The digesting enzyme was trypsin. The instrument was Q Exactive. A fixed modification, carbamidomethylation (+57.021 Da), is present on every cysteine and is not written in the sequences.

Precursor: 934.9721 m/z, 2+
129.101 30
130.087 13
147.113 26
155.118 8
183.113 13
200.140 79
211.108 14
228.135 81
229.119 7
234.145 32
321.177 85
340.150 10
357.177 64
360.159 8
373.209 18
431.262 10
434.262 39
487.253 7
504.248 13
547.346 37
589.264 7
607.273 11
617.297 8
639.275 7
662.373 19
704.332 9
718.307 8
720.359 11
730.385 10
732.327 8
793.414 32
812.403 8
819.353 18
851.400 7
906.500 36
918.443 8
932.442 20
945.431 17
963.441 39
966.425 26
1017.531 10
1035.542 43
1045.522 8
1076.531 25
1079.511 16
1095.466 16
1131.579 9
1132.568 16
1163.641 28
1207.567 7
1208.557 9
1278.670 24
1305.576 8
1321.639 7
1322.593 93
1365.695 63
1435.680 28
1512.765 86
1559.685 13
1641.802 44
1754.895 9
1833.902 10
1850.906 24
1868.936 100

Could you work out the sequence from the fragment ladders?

The neutral mass calculated from the precursor m/z 934.9721 and charge 2+ is 1867.930 Da.

y series | from C-terminus | start H2O + H+ (19.018):
y1 147.113: +128.095 = K
y2 234.145: +87.032 = S
y3 321.177: +87.032 = S
y4 434.262: +113.085 = L/I
y5 547.346: +113.084 = L/I
y6 662.373: +115.027 = D
y7 793.414: +131.041 = M
y8 906.500: +113.086 = L/I
y9 1035.542: +129.042 = E
y10 1163.641: +128.099 = K
y11 1278.670: +115.029 = D
y12 1365.695: +87.025 = S
y13 1512.765: +147.070 = F
y14 1641.802: +129.037 = E
y15 1754.895: +113.093 = L/I
Last y ion to MH+: 114.04 = N

Reading the b ions from the N-terminus, with a proton (1.007) as the start:
b2 228.135: +227.128 = a gap (could be A + R, or L/I + N, or Q + V, in either order)
b3 357.177: +129.042 = E
b4 504.248: +147.071 = F
b 963.441: +459.193 = a stretch that the mass alone does not identify
b 1076.531: +113.090 = L/I
b 1207.567: +131.036 = M
b 1322.593: +115.026 = D
b 1435.680: +113.087 = L/I

This spectrum was matched to NLEFSDKEIMDIISSK, which has a computed mass of 1867.924 Da. The ladders do not distinguish L from I.

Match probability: 99%
Identified fragments:
mz,ion
129.101,y1-H2O+
130.087,y1-NH3+
147.113,y1+
200.140,a2+
211.108,b2-NH3+
228.135,b2+
229.119,int DI
234.145,y2+
321.177,y3+
340.150,b3-NH3+
357.177,b3+
360.159,int IMD
434.262,y4+
504.248,b4+
547.346,y5+
662.373,y6+
793.414,y7+
812.403,y14-H2O++
906.500,y8+
945.431,b8-H2O+
963.441,b8+
1017.531,y9-H2O+
1035.542,y9+
1076.531,b9+
1163.641,y10+
1207.567,b10+
1278.670,y11+
1305.576,b11-NH3+
1322.593,b11+
1365.695,y12+
1435.680,b12+
1512.765,y13+
1641.802,y14+
1754.895,y15+
1868.936,precursor+